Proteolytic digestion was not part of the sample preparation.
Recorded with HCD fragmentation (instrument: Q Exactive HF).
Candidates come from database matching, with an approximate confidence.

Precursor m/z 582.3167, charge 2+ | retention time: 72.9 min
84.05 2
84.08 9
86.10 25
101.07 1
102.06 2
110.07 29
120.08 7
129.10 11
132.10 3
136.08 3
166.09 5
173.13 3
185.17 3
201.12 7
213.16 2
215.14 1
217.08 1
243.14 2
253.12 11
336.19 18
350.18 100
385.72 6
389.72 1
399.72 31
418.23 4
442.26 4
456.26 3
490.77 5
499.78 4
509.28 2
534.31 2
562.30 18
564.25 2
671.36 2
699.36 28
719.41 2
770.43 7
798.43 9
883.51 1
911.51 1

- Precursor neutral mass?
  From (m/z − 1.00728) × 2 we get 1162.619 Da.

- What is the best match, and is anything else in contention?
  RELYHVISF, 99%

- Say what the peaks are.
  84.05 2 imm(E-H2O)
84.08 9 unknown
86.10 25 imm(L/I)
101.07 1 unknown
102.06 2 imm(E)
110.07 29 imm(H)
120.08 7 imm(F)
129.10 11 unknown
132.10 3 unknown
136.08 3 imm(Y)
166.09 5 y1
173.13 3 internal IS-CO
185.17 3 internal VI-CO
201.12 7 internal IS
213.16 2 internal VI
215.14 1 internal EL-CO
217.08 1 unknown
243.14 2 internal EL
253.12 11 y2
336.19 18 unknown
350.18 100 b5^2
385.72 6 unknown
389.72 1 unknown
399.72 31 b6^2
418.23 4 unknown
442.26 4 unknown
456.26 3 b7^2
490.77 5 b8-H2O^2
499.78 4 b8^2
509.28 2 unknown
534.31 2 a4
562.30 18 b4
564.25 2 unknown
671.36 2 a5
699.36 28 b5
719.41 2 unknown
770.43 7 a6
798.43 9 b6
883.51 1 a7
911.51 1 b7

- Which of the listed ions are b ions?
  b4, b5, b6, b7 and b8.

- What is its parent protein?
  DNA-directed RNA polymerase II subunit RPB1 (POLR2A, P24928), residues 1380 to 1388.

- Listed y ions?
  y1 and y2.

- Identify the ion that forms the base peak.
  The signal at m/z 350.18 corresponds to b5^2, namely the first 5 residues (RELYH), charge 2+.